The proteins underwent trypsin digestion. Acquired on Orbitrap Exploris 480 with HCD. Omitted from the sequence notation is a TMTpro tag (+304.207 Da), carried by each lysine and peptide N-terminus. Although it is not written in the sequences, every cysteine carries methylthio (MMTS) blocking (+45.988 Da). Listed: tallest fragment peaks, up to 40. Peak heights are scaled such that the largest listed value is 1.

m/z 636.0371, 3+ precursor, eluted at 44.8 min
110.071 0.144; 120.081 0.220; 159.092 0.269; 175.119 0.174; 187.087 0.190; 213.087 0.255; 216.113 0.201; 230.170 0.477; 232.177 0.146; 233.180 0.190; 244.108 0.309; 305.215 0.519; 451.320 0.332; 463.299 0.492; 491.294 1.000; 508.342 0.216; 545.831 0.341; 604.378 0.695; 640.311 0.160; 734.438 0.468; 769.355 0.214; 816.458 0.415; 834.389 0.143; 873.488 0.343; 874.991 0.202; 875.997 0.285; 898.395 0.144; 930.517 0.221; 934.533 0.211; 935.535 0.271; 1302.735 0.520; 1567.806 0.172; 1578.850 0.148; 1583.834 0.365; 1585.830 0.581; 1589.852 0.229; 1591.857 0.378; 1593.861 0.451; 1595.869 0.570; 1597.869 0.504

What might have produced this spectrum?
WLPDVTRPEGK [99%]

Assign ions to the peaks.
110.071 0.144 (?); 120.081 0.220 (?); 159.092 0.269 (immonium W); 175.119 0.174 (?); 187.087 0.190 (?); 213.087 0.255 (?); 216.113 0.201 (?); 230.170 0.477 (?); 232.177 0.146 (?); 233.180 0.190 (?); 244.108 0.309 (?); 305.215 0.519 (intact tag); 451.320 0.332 (y1+); 463.299 0.492 (a1+); 491.294 1.000 (b1+); 508.342 0.216 (y2+); 545.831 0.341 (y7++); 604.378 0.695 (b2+); 640.311 0.160 (?); 734.438 0.468 (y4+); 769.355 0.214 (?); 816.458 0.415 (b4+); 834.389 0.143 (?); 873.488 0.343 (?); 874.991 0.202 (?); 875.997 0.285 (?); 898.395 0.144 (?); 930.517 0.221 (?); 934.533 0.211 (?); 935.535 0.271 (?); 1302.735 0.520 (y9+); 1567.806 0.172 (?); 1578.850 0.148 (?); 1583.834 0.365 (?); 1585.830 0.581 (?); 1589.852 0.229 (?); 1591.857 0.378 (?); 1593.861 0.451 (?); 1595.869 0.570 (?); 1597.869 0.504 (?)

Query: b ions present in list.
b1, b2 and b4.

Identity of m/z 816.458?
What appears at m/z 816.458 is b4+, namely the first 4 residues (WLPD), charge 1+.